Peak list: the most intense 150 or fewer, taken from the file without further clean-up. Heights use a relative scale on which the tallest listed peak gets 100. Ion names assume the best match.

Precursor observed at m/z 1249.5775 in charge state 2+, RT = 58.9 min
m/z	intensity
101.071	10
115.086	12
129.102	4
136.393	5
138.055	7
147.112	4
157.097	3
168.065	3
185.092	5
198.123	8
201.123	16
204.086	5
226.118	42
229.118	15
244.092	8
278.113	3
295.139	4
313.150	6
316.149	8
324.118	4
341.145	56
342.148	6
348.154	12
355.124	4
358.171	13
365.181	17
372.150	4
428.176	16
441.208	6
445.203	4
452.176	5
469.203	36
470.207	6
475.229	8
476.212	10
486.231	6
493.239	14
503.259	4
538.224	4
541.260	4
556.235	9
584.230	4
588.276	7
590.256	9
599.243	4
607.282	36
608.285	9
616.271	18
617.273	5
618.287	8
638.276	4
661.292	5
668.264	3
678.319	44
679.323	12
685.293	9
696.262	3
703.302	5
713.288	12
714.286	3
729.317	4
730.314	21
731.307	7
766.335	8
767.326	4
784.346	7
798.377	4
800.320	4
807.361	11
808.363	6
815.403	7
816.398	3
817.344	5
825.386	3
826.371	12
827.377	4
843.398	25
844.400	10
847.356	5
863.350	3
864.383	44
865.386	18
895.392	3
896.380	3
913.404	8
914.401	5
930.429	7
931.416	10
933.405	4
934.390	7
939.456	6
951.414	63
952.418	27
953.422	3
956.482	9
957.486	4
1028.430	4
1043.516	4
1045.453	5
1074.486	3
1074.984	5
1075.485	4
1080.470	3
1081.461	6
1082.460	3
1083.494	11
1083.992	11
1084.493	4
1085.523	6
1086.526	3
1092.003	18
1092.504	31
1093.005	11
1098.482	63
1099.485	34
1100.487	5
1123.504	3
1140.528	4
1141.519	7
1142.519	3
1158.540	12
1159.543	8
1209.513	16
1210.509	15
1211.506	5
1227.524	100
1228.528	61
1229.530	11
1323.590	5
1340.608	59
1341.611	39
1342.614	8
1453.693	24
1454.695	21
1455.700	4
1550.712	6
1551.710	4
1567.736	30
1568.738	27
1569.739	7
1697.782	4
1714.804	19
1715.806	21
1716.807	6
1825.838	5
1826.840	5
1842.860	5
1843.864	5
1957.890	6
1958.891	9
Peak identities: 147.11 -> y(1); 365.18 -> y(2); 493.24 -> y(3); 607.28 -> y(4); 678.32 -> y(5); 807.36 -> y(6); 864.38 -> y(7); 951.41 -> y(8); 1098.48 -> y(9); 1227.52 -> y(10); 1340.61 -> y(11); 1453.69 -> y(12); 1567.74 -> y(13); 1714.80 -> y(14); 1842.86 -> y(15); 1957.89 -> y(16); 1092.00 -> y(18) 2+; 229.12 -> b(2); 316.15 -> b(3); 541.26 -> b(5); 784.35 -> b(7); 931.42 -> b(8); 1045.45 -> b(9); 1158.54 -> b(10); 129.10 -> y(1)-H2O; 348.15 -> y(2)-NH3; 475.23 -> y(3)-H2O; 476.21 -> y(3)-NH3; 590.26 -> y(4)-NH3; 661.29 -> y(5)-NH3; 847.36 -> y(7)-NH3; 933.41 -> y(8)-H2O; 934.39 -> y(8)-NH3; 1080.47 -> y(9)-H2O; 1081.46 -> y(9)-NH3; 1209.51 -> y(10)-H2O; 1323.59 -> y(11)-NH3; 1550.71 -> y(13)-NH3; 1697.78 -> y(14)-NH3; 1825.84 -> y(15)-NH3; 1083.49 -> y(18)-NH3 2+; 638.28 -> b(6)-H2O; 766.34 -> b(7)-H2O; 767.33 -> b(7)-NH3; 913.40 -> b(8)-H2O; 1028.43 -> b(9)-NH3; 1140.53 -> b(10)-H2O; 1141.52 -> b(10)-NH3; 201.12 -> a(2); 157.10 -> internal-SP-CO; 185.09 -> internal-SP; 198.12 -> internal-PQ-CO; 226.12 -> internal-PQ; 244.09 -> internal-QD; 295.14 -> internal-SPQ-H2O; 313.15 -> internal-SPQ; 341.15 -> internal-PQD; 372.15 -> internal-QDQ; 428.18 -> internal-SPQD; 469.20 -> internal-PQDQ; 503.26 -> internal-QFNL; 616.27 -> internal-PQDQF; 730.31 -> internal-PQDQFN; 101.07 -> Imm-Q; 342.15 -> internal-PQD isotope; 470.21 -> internal-PQDQ isotope; 608.29 -> y(4) isotope; 617.27 -> internal-PQDQF isotope; 679.32 -> y(5) isotope; 808.36 -> y(6) isotope; 865.39 -> y(7) isotope; 914.40 -> b(8)-H2O isotope; 952.42 -> y(8) isotope; 953.42 -> y(8) 2nd isotope; 1082.46 -> y(9)-NH3 isotope; 1083.99 -> y(18)-NH3 2+ isotope; 1084.49 -> y(18)-NH3 2+ 2nd isotope; 1092.50 -> y(18) 2+ isotope; 1093.01 -> y(18) 2+ 2nd isotope; 1099.49 -> y(9) isotope; 1100.49 -> y(9) 2nd isotope; 1142.52 -> b(10)-NH3 isotope; 1159.54 -> b(10) isotope; 1210.51 -> y(10)-H2O isotope; 1211.51 -> y(10)-H2O 2nd isotope; 1228.53 -> y(10) isotope; 1229.53 -> y(10) 2nd isotope; 1341.61 -> y(11) isotope; 1342.61 -> y(11) 2nd isotope; 1454.70 -> y(12) isotope; 1455.70 -> y(12) 2nd isotope; 1551.71 -> y(13)-NH3 isotope; 1568.74 -> y(13) isotope; 1569.74 -> y(13) 2nd isotope; 1715.81 -> y(14) isotope; 1716.81 -> y(14) 2nd isotope; 1826.84 -> y(15)-NH3 isotope; 1843.86 -> y(15) isotope; 1958.89 -> y(16) isotope
Putative peptide: DLSPQDQFNLIEFSGEANQW(+31.99)K - fairly high
Precursor error: +0.3 ppm
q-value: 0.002
Species: Mus musculus

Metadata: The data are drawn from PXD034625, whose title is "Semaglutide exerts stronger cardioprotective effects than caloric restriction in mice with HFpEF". Sampled organism(s): Mus musculus. Digestion protease: trypsin. Dissociation method: HCD.